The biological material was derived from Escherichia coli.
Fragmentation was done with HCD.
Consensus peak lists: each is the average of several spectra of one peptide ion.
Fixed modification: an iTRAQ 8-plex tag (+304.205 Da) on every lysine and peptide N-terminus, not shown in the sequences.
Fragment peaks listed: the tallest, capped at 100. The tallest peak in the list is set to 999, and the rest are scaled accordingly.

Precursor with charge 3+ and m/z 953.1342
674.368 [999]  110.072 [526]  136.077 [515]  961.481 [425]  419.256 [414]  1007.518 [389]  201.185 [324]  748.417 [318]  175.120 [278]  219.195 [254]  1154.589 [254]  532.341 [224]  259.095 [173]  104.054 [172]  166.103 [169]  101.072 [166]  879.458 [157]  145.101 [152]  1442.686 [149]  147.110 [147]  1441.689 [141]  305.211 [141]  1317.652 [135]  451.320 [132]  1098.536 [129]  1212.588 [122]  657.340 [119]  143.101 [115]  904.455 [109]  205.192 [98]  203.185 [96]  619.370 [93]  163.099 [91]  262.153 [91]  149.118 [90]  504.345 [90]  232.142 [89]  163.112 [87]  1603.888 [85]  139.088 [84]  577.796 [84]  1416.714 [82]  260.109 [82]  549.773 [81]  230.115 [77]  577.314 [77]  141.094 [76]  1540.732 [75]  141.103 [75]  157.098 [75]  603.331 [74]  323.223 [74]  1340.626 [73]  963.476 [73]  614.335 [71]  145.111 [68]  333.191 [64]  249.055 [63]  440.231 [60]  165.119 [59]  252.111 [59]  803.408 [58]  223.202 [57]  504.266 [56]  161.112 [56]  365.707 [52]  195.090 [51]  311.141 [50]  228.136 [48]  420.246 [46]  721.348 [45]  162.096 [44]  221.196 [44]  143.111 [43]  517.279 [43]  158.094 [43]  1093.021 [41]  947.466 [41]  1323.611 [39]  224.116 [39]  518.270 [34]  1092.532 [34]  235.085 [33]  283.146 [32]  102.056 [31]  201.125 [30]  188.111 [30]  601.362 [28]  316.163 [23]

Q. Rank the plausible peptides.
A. NLSEMQFYVTQNHGTEPPFTGR
Match confidence: confident

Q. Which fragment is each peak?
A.
- 101.072: imm(Q)
- 102.056: imm(E)
- 104.054: imm(M)
- 110.072: imm(H)
- 136.077: imm(Y)
- 158.094: y1-NH3
- 175.120: y1
- 195.090: internal HG
- 201.125: internal LS
- 224.116: internal NH-CO
- 230.115: internal TQ
- 232.142: y2
- 252.111: internal NH
- 260.109: internal MQ
- 283.146: internal FY-CO
- 305.211: cleaved tag
- 311.141: internal FY
- 316.163: y3-NH3
- 333.191: y3
- 419.256: b1
- 504.345: a2
- 532.341: b2
- 549.773: y10²⁺
- 577.314: y5
- 601.362: b3-H2O
- 619.370: b3
- 657.340: y6-NH3
- 674.368: y6
- 721.348: y13²⁺
- 748.417: b4
- 803.408: y7
- 879.458: b5
- 904.455: y8
- 947.466: prec-NH3³⁺
- 961.481: y9
- 1007.518: b6
- 1092.532: b16²⁺
- 1093.021: b16²⁺+i
- 1098.536: y10
- 1154.589: b7
- 1212.588: y11
- 1317.652: b8
- 1323.611: y12-NH3
- 1340.626: y12
- 1416.714: b9
- 1441.689: y13
- 1442.686: y13+i

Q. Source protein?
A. Peptide methionine sulfoxide reductase MsrB (msrB, P0A746), residues 13 to 34.

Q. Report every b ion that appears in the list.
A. b1, b2, b3, b4, b5, b6, b7, b8, b9 and b16.